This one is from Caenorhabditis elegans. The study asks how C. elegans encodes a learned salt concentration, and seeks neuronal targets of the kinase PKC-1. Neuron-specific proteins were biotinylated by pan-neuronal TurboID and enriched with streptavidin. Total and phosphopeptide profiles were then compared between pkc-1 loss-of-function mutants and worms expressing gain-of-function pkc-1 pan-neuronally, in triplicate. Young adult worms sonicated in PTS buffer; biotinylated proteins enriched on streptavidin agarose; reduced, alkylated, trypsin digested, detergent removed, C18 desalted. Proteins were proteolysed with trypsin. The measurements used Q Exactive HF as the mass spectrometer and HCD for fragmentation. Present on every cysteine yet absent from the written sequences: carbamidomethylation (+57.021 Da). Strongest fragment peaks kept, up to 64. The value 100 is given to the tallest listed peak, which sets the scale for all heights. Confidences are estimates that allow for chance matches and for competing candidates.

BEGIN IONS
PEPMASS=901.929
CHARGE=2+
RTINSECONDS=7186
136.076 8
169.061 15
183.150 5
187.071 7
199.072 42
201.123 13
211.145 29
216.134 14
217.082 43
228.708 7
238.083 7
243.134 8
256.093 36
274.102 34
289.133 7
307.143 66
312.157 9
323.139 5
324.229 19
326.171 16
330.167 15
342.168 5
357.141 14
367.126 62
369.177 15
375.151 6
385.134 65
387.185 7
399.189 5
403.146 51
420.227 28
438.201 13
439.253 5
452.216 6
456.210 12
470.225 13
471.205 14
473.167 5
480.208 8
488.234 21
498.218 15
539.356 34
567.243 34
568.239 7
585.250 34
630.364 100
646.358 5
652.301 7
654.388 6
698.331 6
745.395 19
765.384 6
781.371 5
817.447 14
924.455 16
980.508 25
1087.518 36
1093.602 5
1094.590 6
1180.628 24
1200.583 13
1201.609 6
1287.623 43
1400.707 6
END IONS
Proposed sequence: none found
Measured neutral mass: 1801.843 Da